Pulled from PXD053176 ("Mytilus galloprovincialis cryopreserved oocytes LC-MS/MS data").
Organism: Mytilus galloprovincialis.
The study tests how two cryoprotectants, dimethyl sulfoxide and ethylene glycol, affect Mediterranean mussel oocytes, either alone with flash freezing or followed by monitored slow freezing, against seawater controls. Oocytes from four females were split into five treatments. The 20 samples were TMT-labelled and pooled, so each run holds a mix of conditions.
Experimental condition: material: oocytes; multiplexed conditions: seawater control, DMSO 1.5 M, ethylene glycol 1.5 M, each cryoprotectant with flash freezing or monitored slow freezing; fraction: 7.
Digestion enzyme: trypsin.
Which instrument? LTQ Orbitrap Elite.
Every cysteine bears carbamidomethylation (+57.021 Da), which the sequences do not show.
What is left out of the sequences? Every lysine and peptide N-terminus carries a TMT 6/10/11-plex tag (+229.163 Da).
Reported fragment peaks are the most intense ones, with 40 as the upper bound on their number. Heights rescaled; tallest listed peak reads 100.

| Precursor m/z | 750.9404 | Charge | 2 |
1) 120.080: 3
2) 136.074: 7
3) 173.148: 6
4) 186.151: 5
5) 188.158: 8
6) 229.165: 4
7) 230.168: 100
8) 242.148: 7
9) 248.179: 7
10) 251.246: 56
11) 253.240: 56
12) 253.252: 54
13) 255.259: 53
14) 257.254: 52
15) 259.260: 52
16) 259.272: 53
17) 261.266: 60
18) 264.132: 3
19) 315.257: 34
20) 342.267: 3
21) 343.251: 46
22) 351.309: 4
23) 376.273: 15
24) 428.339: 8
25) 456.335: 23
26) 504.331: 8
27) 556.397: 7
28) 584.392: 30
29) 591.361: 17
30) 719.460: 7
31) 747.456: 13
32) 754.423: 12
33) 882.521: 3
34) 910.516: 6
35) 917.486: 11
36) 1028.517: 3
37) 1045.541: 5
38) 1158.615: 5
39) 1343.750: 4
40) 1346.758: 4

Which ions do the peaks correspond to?
136.074 is immonium Y, 230.168 is cleaved tag, 315.257 is a1, 343.251 is b1, 376.273 is y1, 428.339 is a2, 456.335 is b2, 504.331 is y2, 556.397 is a3, 584.392 is b3, 591.361 is y3, 719.460 is a4, 747.456 is b4, 754.423 is y4, 882.521 is a5, 910.516 is b5, 917.486 is y5, 1028.517 is y6-NH3, 1045.541 is y6

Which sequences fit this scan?
LIQYYSQK, probability 0.99